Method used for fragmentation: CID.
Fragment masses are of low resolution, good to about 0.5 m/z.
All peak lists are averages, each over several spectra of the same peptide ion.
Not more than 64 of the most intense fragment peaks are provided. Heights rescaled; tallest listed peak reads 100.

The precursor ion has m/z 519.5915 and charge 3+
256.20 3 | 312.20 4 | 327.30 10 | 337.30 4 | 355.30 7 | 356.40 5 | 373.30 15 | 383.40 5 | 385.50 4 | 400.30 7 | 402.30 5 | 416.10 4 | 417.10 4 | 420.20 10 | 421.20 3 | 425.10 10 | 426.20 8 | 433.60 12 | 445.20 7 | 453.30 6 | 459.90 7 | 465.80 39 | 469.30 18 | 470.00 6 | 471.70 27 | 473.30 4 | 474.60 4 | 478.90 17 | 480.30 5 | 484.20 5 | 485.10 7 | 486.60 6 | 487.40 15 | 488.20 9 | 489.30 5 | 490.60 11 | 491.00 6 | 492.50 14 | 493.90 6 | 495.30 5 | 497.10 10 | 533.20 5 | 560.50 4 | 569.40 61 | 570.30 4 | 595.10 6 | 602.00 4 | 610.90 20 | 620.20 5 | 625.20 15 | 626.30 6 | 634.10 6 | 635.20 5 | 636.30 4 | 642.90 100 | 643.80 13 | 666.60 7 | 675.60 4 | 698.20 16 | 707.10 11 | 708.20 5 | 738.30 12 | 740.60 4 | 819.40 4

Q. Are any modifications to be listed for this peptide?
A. Yes, record oxidation on M4.

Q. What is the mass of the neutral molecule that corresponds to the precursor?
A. Multiplying (m/z − 1.00728) by 3 gives a neutral mass of 1555.753 Da.

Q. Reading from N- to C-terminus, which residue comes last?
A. Arginine (R).

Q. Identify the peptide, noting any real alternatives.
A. SGQM[Oxidation]ISAQLQNAHR [0.99]

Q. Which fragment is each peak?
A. {"312.20": "y2", "420.20": "b4", "421.20": "b4 iso1", "433.60": "y7 2+", "469.30": "y8 2+", "471.70": "y12 3+", "490.60": "y13 3+", "497.10": "y4", "533.20": "b5", "569.40": "y10 2+", "620.20": "b6", "625.20": "y5", "626.30": "y5 iso1", "642.90": "y11 2+", "707.10": "y12 2+", "738.30": "y6", "819.40": "b8"}

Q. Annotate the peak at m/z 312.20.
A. The signal at m/z 312.20 is annotated y2: the last 2 residues (HR), charge 1+.

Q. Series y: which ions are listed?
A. y2, y4, y5, y6, y7, y8, y10, y11, y12 and y13.

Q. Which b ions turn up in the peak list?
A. b4, b5, b6 and b8.

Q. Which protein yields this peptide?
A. Putrescine transport ATP-binding protein PotG (potG, P31134), residues 338 to 351.